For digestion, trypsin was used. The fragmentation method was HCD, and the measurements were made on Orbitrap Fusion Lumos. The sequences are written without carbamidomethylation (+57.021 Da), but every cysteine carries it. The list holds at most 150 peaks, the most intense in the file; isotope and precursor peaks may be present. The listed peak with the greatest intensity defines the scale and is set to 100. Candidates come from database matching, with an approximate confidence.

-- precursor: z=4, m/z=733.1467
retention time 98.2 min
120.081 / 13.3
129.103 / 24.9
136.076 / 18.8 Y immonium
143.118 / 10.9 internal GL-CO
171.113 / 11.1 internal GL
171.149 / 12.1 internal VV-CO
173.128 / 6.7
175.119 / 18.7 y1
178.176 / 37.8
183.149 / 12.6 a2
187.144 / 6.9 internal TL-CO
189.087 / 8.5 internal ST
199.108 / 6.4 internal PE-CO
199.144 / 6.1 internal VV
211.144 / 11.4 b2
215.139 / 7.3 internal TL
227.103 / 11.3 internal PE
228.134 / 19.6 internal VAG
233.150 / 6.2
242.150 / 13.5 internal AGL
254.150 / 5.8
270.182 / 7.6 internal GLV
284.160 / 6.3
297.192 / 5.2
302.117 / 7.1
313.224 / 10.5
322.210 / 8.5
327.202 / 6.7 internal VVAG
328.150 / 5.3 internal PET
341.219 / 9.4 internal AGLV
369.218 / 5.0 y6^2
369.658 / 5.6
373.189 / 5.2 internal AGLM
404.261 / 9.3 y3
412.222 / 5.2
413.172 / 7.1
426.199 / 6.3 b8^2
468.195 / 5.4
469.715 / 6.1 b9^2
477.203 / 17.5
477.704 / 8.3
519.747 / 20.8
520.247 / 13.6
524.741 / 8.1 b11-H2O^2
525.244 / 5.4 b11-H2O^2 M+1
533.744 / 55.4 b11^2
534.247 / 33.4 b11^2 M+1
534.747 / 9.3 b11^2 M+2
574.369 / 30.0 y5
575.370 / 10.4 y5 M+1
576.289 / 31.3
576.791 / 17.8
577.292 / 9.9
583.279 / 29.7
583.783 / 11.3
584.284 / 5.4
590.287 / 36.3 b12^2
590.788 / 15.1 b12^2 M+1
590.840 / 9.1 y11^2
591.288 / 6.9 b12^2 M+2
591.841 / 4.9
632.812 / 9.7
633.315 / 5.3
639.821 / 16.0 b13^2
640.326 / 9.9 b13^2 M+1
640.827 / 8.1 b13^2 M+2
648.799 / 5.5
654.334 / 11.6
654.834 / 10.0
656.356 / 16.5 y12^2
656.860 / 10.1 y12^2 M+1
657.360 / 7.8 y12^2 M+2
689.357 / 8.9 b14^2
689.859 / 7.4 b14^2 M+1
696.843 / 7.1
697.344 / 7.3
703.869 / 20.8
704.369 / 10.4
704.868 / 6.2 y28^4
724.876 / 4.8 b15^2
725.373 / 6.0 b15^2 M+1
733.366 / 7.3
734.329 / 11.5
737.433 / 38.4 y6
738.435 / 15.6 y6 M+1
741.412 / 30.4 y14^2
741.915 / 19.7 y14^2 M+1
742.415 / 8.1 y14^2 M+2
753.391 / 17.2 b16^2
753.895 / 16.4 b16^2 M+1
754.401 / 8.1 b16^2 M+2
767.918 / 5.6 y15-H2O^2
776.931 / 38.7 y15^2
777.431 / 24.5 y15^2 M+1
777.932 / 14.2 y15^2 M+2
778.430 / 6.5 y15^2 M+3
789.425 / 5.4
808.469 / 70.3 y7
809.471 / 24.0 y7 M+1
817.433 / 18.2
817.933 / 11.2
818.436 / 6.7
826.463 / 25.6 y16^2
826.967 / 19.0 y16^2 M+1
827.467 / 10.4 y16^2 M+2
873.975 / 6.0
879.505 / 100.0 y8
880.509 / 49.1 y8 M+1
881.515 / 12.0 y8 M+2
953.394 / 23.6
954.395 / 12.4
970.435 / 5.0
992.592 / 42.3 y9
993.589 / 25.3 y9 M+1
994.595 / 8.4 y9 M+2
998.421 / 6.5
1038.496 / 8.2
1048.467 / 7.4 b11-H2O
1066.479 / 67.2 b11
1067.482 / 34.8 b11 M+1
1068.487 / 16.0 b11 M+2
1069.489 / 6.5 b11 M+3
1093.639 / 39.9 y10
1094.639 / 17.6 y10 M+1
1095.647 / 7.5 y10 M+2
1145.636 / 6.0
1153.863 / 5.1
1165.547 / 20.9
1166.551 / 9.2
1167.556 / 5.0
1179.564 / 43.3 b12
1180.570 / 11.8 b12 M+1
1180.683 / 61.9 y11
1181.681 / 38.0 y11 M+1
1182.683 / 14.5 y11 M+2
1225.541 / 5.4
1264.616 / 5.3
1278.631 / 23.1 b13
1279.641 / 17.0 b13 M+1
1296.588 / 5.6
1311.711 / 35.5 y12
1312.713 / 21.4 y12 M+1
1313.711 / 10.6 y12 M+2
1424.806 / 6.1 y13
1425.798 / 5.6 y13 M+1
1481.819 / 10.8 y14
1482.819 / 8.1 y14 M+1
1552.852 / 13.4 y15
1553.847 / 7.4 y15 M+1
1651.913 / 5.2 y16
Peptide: LPETGTHDSAGLVVAGLMSTLAAYGLTKR
Match probability: 0.99
Chemical formula: C128H213N35O41S | Theoretical neutral mass: 2928.5379 Da | Matched intensity: 74% | Backbone bonds with an ion: 20 of 28 | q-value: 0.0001 | Residues whose order the peaks leave open: E3-D8, A10-G11, G25-L26, T27-K28